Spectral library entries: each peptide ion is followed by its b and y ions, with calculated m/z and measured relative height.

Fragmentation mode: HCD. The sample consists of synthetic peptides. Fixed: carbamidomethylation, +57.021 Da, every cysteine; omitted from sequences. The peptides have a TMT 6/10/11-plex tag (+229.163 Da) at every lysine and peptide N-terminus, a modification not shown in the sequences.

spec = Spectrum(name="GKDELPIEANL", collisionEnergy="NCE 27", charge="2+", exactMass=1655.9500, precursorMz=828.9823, m_z=[670.895, 706.414, 763.435, 606.374, 501.305, 656.361, 1001.603, 759.477, 549.832, 246.145, 888.519, 446.225, 1211.740, 317.182, 769.445, 1340.783, 1411.820, 644.450, 898.488], h=[1000, 970, 910, 460, 310, 280, 240, 170, 140, 120, 70, 50, 50, 40, 40, 40, 30, 20, 20], ann=["b8++", "b9++", "b10++", "b7++", "b5++", "y6", "b5", "b3", "b6++", "y2", "b4", "y4", "b7", "y3", "y7", "b8", "b9", "b2", "y8"])

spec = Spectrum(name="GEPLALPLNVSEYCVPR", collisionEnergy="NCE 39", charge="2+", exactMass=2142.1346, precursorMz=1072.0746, m_z=[416.234, 697.408, 1333.657, 810.492, 626.371, 287.192, 694.334, 272.172, 513.287, 1727.915, 1517.778, 1446.741, 910.409, 1123.520, 175.119, 371.240, 1009.477, 1020.629, 1134.672, 531.271, 1233.740], h=[1000, 950, 880, 630, 480, 260, 250, 210, 210, 170, 130, 110, 100, 80, 70, 50, 50, 50, 50, 40, 30], ann=["b2", "b5", "y11", "b6", "b4", "b1", "y5", "y2", "b3", "y15", "y13", "y12", "y7", "y9", "y1", "y3", "y8", "b8", "b9", "y4", "b10"])

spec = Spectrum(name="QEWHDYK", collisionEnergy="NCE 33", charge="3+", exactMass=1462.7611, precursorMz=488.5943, m_z=[489.256, 654.366, 487.271, 539.339, 463.222, 673.351, 396.216, 376.276, 405.708, 358.229, 791.425, 544.754, 810.410, 925.437], h=[1000, 940, 760, 750, 710, 430, 410, 370, 260, 90, 90, 50, 20, 20], ann=["y5++", "y3", "b2", "y2", "b5++", "b3", "y4++", "y1", "b4++", "b1", "y4", "b6++", "b4", "b5"])

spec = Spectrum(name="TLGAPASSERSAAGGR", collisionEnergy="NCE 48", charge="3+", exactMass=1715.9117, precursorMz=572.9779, m_z=[572.361, 501.323, 331.218, 518.268, 175.119, 444.302, 360.199, 431.236, 573.286, 337.688, 289.162, 637.316, 693.858, 740.450, 489.242, 232.140, 402.210, 445.726, 600.333, 608.805, 669.413, 743.397, 771.907, 679.367, 1043.557, 524.760, 674.369, 1145.566], h=[1000, 780, 390, 390, 380, 190, 170, 170, 170, 150, 110, 90, 70, 70, 50, 40, 40, 30, 30, 30, 30, 30, 30, 20, 20, 10, 10, 10], ann=["b4", "b3", "b1", "y6", "y1", "b2", "y4", "y5", "y12++", "y7++", "y3", "y14++", "y15++", "b6", "y10++", "y2", "y8++", "y9++", "b10++", "y13++", "b5", "b14++", "b15++", "b12++", "b9", "y11++", "y7", "y12"])

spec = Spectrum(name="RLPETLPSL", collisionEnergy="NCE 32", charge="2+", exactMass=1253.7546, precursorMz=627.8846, m_z=[316.187, 470.295, 939.582, 562.337, 518.821, 413.753, 219.134, 363.229, 826.498, 386.271, 429.271, 725.451, 499.355, 132.102, 756.414], h=[1000, 460, 420, 280, 230, 200, 120, 120, 100, 60, 50, 50, 40, 20, 20], ann=["y3", "b6++", "b6", "b8++", "b7++", "b5++", "y2", "b4++", "b5", "b1", "y4", "b4", "b2", "y1", "y7"])

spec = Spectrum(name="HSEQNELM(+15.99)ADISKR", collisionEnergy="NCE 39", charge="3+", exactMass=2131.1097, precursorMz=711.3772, m_z=[711.362, 366.750, 477.728, 175.119, 413.206, 583.304, 954.448, 732.493, 356.185, 454.261, 825.405, 424.264, 459.782, 534.270, 918.557, 310.208, 619.409, 847.520, 883.451, 979.506, 1067.532, 266.692], h=[1000, 672, 259, 224, 138, 121, 121, 103, 69, 69, 69, 52, 52, 52, 52, 34, 34, 34, 34, 34, 34, 17], ann=["b4", "y4++", "b6++", "y1", "b5++", "b3", "b6", "y4", "b4++", "b2", "b5", "y5++", "y6++", "b7++", "y6", "y3++", "y3", "y5", "y13++", "b13++", "b7", "y2++"])

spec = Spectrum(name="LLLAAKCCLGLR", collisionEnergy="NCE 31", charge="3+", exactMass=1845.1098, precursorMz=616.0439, m_z=[752.439, 779.964, 836.506, 175.119, 695.897, 343.254, 751.454, 534.881, 639.355, 694.912, 456.338, 569.422, 614.896, 640.460, 603.836, 778.370, 345.224, 618.339, 568.318, 711.497, 1206.665, 458.309, 1277.702], h=[1000, 780, 670, 550, 520, 410, 360, 350, 340, 340, 260, 210, 170, 150, 140, 120, 70, 60, 50, 50, 40, 30, 20], ann=["y11++", "b10++", "b11++", "y1", "y10++", "b1", "b9++", "b6++", "y9++", "b8++", "b2", "b3", "b7++", "b4", "y8++", "y6", "y3", "y5", "y7++", "b5", "y8", "y4", "y9"])

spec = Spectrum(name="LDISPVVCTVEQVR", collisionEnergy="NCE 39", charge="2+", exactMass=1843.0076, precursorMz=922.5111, m_z=[458.281, 658.397, 1186.625, 343.254, 175.119, 571.365, 402.246, 854.518, 1386.741, 1273.657, 953.587, 1501.768, 891.435, 990.504, 274.187, 531.289, 731.405, 1113.618, 755.450, 1089.572, 1214.665, 1442.776, 1313.734, 1669.903], h=[1000, 270, 240, 220, 210, 210, 170, 170, 170, 160, 100, 90, 70, 50, 40, 40, 40, 30, 20, 20, 20, 20, 10, 10], ann=["b2", "b4", "y10", "b1", "y1", "b3", "y3", "b6", "y12", "y11", "b7", "y13", "y7", "y8", "y2", "y4", "y6", "b8", "b5", "y9", "b9", "b11", "b10", "b13"])